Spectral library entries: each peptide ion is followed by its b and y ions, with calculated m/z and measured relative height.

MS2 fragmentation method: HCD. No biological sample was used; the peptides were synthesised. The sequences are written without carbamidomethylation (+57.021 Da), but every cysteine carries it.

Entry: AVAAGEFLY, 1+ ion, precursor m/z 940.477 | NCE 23
  242.150; 40 = b3
  295.165; 30 = y2
  313.187; 70 = b4
  370.208; 50 = b5
  442.234; 60 = y3
  499.251; 450 = b6
  571.276; 60 = y4
  628.298; 160 = y5
  646.320; 859 = b7
  699.335; 190 = y6
  759.404; 999 = b8
  770.372; 200 = y7

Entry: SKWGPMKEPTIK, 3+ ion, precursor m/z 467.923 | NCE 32
  147.113; 879 = y1
  216.134; 579 = b2
  229.652; 80 = y4++
  260.197; 420 = y2
  278.648; 30 = b5++
  358.221; 40 = y6++
  361.245; 160 = y3
  402.214; 190 = b3
  423.741; 20 = y7++
  458.297; 999 = y4
  459.235; 180 = b4
  472.268; 599 = y8++
  500.778; 729 = y9++
  521.263; 20 = b9++
  556.288; 50 = b5
  571.787; 130 = b10++
  587.340; 350 = y5
  593.818; 889 = y10++
  657.866; 100 = y11++
  687.328; 100 = b6
  715.435; 410 = y6
  815.423; 40 = b7
  846.475; 180 = y7
  943.528; 110 = y8
  1000.550; 150 = y9
  1041.519; 30 = b9
  1142.566; 30 = b10

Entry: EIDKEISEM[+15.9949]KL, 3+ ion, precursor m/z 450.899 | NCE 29
  132.102; 78 = y1
  243.134; 39 = b2
  260.197; 272 = y2
  312.157; 208 = y5++
  368.699; 26 = y6++
  407.232; 389 = y3
  433.220; 26 = y7++
  486.256; 78 = b4
  497.268; 91 = y8++
  536.275; 234 = y4
  554.781; 363 = y9++
  610.297; 26 = b10++
  611.323; 65 = y10++
  615.298; 52 = b5
  623.307; 999 = y5
  736.391; 65 = y6
  865.434; 52 = y7

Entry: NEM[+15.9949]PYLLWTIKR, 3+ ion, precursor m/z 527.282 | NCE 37
  175.119; 410 = y1
  208.653; 10 = y3++
  244.093; 280 = b2
  259.176; 50 = y4++
  303.214; 140 = y2
  352.216; 80 = y5++
  391.128; 200 = b3
  408.758; 60 = y6++
  416.298; 240 = y3
  465.300; 70 = y7++
  488.181; 20 = b4
  517.346; 789 = y4
  546.832; 80 = y8++
  595.358; 250 = y9++
  651.244; 40 = b5
  668.876; 20 = y10++
  703.425; 999 = y5
  764.328; 30 = b6
  816.509; 709 = y6
  877.412; 10 = b7
  929.593; 559 = y7
  1092.656; 230 = y8
  1189.709; 110 = y9